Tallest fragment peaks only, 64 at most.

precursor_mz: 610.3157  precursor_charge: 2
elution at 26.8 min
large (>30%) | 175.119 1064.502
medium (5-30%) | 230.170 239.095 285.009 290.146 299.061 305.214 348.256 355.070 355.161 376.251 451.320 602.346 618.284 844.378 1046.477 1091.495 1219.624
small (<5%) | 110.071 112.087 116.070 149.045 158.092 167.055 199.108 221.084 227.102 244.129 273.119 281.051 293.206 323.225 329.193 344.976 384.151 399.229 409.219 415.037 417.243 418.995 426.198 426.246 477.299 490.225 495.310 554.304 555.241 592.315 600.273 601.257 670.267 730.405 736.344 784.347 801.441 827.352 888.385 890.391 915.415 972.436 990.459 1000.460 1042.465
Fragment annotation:
175.119: y1 +R
290.146: y2 +D
490.225: y4 +AE
618.284: y5 +Q
844.378: y7 +PE
376.251: b1 +[TMTpro]-A
602.346: b3 +PE
730.405: b4 +Q
801.441: b5 +A
158.092: y1-NH3
273.119: y2-NH3
600.273: y5-H2O
601.257: y5-NH3
827.352: y7-NH3
348.256: a1
1219.624: prec
355.161: internal PEQ
426.198: internal PEQA
555.241: internal PEQAE
670.267: internal PEQAED
112.087: immonium R-NH3
305.214: tag ion
Leading candidate: [TMTpro]-APEQAEDR - very strong
Modified residues: a TMTpro tag on the N-terminus; Molecular formula: C44[13C]7H83N13[15N]2O19; Calculated monoisotopic mass: 1218.6165 Da; Error: +0.3 ppm; Intensity explained: 39%; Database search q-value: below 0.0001; Order not fixed by the main ion series: P2-E3

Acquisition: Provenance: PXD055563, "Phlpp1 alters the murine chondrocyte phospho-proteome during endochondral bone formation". The origin of the sample is Mus musculus. Recorded for this sample: material: chondrocytes; extract: total protein (unenriched); fraction: 06. The digestion used trypsin. Instrument | Orbitrap Fusion Lumos.